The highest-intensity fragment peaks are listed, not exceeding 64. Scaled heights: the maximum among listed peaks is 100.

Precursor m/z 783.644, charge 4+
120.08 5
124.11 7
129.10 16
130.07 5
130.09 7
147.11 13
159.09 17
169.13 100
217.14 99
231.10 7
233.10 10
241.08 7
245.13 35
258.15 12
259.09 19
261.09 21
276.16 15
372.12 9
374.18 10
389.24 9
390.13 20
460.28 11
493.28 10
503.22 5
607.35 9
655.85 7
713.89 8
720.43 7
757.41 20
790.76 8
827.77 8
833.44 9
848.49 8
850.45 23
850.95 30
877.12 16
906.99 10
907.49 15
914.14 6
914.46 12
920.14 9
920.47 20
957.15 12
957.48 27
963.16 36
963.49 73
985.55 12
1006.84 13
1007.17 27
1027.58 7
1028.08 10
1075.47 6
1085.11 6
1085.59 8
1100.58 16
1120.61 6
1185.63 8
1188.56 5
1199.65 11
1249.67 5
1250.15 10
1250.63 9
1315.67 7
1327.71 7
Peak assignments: 147.11 y1; 276.16 y2; 389.24 y3; 460.28 y4; 607.35 y5; 720.43 y6; 848.49 y7; 985.55 y8; 493.28 y8(2+); 1100.58 y9; 1199.65 y10; 1327.71 y11; 713.89 y12(2+); 757.41 y13(2+); 850.45 y14(2+); 906.99 y15(2+); 1027.58 y17(2+); 1120.61 y19(2+); 833.44 y21(3+); 877.12 y22(3+); 920.14 y23(3+); 1006.84 y25(3+); 245.13 b2; 374.18 b3; 503.22 b4; 129.10 y1-18; 130.09 y1-17; 258.15 y2-18; 655.85 y11-17(2+); 217.14 a2; 231.10 int(EE-28); 233.10 int(ME-28); 241.08 int(EE-18); 259.09 int(EE); 261.09 int(ME); 372.12 int(MEE-18); 390.13 int(MEE); 120.08 F immonium; 159.09 W immonium; 850.95 y14(2+) isotope; 907.49 y15(2+) isotope; 920.47 y23(3+) isotope; 1007.17 y25(3+) isotope; 1028.08 y17(2+) isotope
Proposed peptide: LMEEMEEADKLLWSVQVDHQLFALEK (confidence 99%)
Modified residues: none; Matched intensity: 65%; Cleavages seen: 22 of 25; Protein: KICSTOR complex protein ITFG2 (ITFG2, Q969R8); Residues: 287-312; Species: Homo sapiens; Neutral mass: 3130.547 Da; Order not shown by the fragments: A8-D9, K10-L11

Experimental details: Species: Homo sapiens. Proteins were proteolysed with trypsin. Note that fragmentation was by HCD.